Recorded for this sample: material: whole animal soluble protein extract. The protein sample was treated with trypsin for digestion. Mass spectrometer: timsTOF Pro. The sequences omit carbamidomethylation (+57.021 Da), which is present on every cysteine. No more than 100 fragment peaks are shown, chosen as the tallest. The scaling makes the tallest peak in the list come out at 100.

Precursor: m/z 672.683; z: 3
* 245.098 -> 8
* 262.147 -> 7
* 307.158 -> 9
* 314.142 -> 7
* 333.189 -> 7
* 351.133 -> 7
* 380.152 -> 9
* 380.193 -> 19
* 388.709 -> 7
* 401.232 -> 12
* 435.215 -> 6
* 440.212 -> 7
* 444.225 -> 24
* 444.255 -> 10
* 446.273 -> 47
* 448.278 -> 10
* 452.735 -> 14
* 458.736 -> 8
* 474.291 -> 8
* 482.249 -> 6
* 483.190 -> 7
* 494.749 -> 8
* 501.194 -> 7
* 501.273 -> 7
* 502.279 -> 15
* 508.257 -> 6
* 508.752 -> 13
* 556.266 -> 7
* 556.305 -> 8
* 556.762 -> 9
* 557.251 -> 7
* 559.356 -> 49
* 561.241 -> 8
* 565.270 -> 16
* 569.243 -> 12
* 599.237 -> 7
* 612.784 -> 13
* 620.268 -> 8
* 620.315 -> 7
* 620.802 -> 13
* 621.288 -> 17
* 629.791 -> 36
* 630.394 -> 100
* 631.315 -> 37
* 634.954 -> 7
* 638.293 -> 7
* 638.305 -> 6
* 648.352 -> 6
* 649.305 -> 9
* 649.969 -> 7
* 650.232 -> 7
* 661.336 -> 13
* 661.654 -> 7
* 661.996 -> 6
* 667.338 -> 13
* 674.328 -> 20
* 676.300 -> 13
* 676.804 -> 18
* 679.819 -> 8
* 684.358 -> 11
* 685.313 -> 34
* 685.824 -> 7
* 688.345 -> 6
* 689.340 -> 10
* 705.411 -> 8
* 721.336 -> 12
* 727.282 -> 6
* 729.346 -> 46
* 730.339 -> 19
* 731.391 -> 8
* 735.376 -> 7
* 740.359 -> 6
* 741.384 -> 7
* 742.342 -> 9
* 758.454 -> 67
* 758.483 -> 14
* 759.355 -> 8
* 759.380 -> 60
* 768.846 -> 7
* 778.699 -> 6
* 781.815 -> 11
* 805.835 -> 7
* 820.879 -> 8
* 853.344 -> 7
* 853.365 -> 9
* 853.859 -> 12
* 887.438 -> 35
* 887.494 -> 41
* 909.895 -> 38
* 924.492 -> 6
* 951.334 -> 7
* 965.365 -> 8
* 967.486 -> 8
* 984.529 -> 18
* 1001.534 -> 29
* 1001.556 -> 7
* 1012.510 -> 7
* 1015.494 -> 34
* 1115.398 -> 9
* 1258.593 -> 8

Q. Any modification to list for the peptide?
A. No, there is none to report.

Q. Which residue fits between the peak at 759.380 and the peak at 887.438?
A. The match is glutamine (Q): gap 128.058, residue mass 128.059.

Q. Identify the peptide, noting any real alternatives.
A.
1. RPFTEQQQNEQALIASR (prob. 0.99)

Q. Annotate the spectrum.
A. 262.147 -> y2+, 307.158 -> b5-H2O++, 333.189 -> y3+, 380.193 -> b6++, 401.232 -> b3+, 435.215 -> b7-H2O++, 444.225 -> b7++, 444.255 -> y8++, 446.273 -> y4+, 501.273 -> y9++, 502.279 -> b4+, 508.257 -> b8++, 556.266 -> b9-H2O++, 556.305 -> y10-H2O++, 556.762 -> b9-NH3++, 559.356 -> y5+, 565.270 -> b9++, 620.315 -> y11-H2O++, 621.288 -> b10-NH3++, 629.791 -> b10++, 630.394 -> y6+, 631.315 -> b5+, 684.358 -> y12-H2O++, 685.313 -> b11-NH3++, 729.346 -> b12++, 742.342 -> b6-NH3+, 758.454 -> y7+, 759.380 -> b6+, 887.438 -> b7+, 887.494 -> y8+, 984.529 -> y9-NH3+, 1001.534 -> y9+, 1015.494 -> b8+, 1258.593 -> b10+

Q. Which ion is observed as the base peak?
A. It is y6+ at m/z 630.394: the last 6 residues (ALIASR), charge 1+.

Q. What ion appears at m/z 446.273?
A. The ion y4+ gives the peak at m/z 446.273; it corresponds to the last 4 residues (IASR), charge 1+.

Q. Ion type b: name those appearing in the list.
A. b3, b4, b5, b6, b7, b8, b9, b10 and b12.